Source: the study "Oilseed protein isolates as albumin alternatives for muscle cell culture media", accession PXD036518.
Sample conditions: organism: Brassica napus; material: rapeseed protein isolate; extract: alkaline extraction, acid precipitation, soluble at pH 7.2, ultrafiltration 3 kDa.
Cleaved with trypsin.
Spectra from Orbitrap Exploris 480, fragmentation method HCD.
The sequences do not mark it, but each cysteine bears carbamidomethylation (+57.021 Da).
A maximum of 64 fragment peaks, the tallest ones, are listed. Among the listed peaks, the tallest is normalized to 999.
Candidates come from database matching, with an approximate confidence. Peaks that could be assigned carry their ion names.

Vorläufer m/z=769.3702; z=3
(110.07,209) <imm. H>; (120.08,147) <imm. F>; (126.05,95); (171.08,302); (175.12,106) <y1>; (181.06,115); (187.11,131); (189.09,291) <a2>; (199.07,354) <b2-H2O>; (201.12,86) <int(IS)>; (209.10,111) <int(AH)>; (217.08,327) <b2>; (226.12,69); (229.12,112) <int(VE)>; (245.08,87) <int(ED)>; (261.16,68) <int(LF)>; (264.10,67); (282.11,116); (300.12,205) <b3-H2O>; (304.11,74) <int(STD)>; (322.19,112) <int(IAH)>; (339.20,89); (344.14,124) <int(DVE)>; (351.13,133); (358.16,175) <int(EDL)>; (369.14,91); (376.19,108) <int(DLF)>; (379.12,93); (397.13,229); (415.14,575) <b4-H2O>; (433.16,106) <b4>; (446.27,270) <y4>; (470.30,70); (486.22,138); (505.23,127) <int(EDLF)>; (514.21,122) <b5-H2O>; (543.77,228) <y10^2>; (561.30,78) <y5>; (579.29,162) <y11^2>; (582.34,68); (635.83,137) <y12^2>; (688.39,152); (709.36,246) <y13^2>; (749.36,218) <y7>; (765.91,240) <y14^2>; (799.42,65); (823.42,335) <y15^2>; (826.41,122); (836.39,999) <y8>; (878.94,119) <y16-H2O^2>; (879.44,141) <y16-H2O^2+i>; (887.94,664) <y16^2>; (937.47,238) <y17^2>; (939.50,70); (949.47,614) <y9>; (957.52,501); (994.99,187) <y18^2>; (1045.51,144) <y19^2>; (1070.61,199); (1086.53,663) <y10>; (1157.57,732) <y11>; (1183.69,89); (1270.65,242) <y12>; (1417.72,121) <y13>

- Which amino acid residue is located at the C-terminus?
  The residue is arginine (R).

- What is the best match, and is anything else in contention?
  ESTDVEDLFIAHISGMDTVAR, 0.99